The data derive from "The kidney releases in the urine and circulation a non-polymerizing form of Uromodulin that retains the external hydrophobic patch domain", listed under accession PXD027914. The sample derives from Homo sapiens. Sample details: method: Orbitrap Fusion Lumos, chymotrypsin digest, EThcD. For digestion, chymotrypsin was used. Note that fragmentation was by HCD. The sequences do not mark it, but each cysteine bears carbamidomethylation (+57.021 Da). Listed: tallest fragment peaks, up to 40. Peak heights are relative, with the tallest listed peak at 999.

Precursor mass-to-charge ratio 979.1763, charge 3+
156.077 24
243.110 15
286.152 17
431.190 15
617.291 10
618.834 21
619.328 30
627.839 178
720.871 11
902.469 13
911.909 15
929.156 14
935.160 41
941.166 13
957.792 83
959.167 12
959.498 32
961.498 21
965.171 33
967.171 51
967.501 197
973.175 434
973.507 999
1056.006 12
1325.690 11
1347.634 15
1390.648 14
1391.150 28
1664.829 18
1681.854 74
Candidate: REGRRGSIQVDGEELVSGRSPGPNVAVN 60%
Assigned peaks: 973.507 [precursor-NH3^3+]; 973.175 [precursor-H2O^3+]; 627.839 [b11^2+]; 1681.854 [y17]; 619.328 [b11-NH3^2+]; 618.834 [b11-H2O^2+]; 286.152 [b2]; 720.871 [b13^2+]; 1325.690 [y26^2+]